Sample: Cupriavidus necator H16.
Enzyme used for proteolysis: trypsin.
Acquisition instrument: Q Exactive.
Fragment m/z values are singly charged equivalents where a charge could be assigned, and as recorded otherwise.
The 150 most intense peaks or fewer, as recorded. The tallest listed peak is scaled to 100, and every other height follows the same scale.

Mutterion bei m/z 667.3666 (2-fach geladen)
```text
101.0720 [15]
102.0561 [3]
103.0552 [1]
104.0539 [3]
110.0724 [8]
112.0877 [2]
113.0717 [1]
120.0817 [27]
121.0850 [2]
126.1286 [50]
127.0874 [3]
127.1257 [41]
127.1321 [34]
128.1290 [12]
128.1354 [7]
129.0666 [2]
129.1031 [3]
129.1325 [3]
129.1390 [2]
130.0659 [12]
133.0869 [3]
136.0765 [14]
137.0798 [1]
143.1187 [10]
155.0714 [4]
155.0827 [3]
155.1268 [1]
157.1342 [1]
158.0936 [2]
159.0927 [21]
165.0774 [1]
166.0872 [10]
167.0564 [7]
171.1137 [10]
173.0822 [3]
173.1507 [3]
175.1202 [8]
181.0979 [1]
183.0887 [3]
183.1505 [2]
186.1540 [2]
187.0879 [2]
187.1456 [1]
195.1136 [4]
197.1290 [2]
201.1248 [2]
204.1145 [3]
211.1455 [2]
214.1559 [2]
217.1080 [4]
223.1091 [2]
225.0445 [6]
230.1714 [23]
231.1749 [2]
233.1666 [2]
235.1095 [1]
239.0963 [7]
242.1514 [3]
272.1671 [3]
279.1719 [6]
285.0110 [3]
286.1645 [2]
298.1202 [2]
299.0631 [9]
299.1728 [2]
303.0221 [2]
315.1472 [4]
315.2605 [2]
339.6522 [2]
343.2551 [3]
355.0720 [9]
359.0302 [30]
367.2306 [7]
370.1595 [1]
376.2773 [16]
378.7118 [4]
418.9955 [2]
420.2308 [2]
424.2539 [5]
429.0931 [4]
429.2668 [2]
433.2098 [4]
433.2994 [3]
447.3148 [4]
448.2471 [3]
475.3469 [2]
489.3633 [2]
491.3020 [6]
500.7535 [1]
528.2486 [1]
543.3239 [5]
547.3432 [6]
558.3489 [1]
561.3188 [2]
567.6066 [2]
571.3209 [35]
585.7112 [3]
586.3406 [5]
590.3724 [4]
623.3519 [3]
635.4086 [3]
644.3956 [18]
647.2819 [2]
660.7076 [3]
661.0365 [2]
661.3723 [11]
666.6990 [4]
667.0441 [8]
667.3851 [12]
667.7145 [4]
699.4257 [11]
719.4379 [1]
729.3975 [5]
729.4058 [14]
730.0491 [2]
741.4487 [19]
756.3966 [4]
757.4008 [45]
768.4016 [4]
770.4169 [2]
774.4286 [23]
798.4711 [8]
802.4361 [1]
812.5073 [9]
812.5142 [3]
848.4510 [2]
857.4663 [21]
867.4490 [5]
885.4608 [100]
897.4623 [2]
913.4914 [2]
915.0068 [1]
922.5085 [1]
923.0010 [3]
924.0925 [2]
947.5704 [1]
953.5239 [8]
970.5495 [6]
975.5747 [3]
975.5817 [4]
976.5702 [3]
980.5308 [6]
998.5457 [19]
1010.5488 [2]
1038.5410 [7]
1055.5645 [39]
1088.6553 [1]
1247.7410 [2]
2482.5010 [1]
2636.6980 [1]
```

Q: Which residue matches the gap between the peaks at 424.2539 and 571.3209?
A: The match is phenylalanine (F): gap 147.0670, residue mass 147.0684.

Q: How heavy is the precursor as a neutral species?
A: The value is 1332.719 Da, the product of (m/z − 1.00728) and 2.

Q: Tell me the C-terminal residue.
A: F, that is, phenylalanine.

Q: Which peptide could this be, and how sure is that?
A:
- (tmt)-HGFWQLGLF	99%

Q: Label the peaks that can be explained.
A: 101.0720 imm Q | 110.0724 imm H | 120.0817 imm F | 121.0850 imm F 13C | 126.1286 reporter | 127.1257 reporter | 127.1321 reporter | 128.1290 reporter | 128.1354 reporter | 129.1325 reporter | 129.1390 reporter | 143.1187 int. LG-CO | 159.0927 imm W | 166.0872 y1 | 171.1137 int. LG | 214.1559 int. QL-CO | 230.1714 whole tag | 231.1749 whole tag 13C | 242.1514 int. QL | 279.1719 y2 | 299.1728 int. QLG | 315.1472 int. WQ | 367.2306 b1 | 424.2539 b2 | 543.3239 a3 | 571.3209 b3 | 729.4058 a4 | 757.4008 b4 | 857.4663 a5 | 867.4490 b5-H2O | 885.4608 b5 | 970.5495 a6 | 980.5308 b6-H2O | 998.5457 b6 | 1038.5410 b7-NH3 | 1055.5645 b7